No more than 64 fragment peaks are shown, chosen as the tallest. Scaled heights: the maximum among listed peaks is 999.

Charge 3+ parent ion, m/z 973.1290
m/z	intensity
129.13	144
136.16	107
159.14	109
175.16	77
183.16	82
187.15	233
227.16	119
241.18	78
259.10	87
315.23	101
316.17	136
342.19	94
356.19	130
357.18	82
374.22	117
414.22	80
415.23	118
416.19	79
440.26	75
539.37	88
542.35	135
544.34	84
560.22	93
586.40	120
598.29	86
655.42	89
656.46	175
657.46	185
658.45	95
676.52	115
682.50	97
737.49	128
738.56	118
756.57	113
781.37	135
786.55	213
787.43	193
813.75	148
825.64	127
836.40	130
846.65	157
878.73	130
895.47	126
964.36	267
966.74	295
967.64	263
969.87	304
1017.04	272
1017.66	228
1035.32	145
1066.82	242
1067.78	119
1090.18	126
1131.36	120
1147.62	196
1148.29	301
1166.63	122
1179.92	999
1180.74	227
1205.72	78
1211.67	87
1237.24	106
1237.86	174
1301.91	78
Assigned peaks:
m/z 1179.92: y20^2+
m/z 1017.04: y17^2+
m/z 1066.82: y18^2+
m/z 187.15: b2
m/z 786.55: b7
m/z 657.46: b6
m/z 129.13: y1-H2O
m/z 316.17: b3
m/z 542.35: b5-H2O
m/z 1131.36: y19^2+
m/z 374.22: y3
m/z 159.14: a2
m/z 1237.24: y21^2+
m/z 658.45: b6 isotope
m/z 560.22: b5
m/z 1301.91: y22^2+
Suggested sequence: GEEEDPEVNVEM(ox)SLQDEIQRVTNIK 90%
PTMs: oxidation on M12
Chemical formula: C120H197N33O49S
Monoisotopic mass: 2916.3659 Da
Matched intensity: 33%
Backbone bonds with an ion: 8 of 24
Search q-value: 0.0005
Species: Homo sapiens
Measured neutral mass: 2916.365 Da

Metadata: The sample was obtained from Homo sapiens. Sample conditions: strain: HEK293T; material: cells; extract: GFP-Trap immunoprecipitate, on-bead tryptic digest. Digestion enzyme: trypsin. These are HCD spectra acquired on Orbitrap Fusion. Fragment m/z values are accurate only to about 0.5.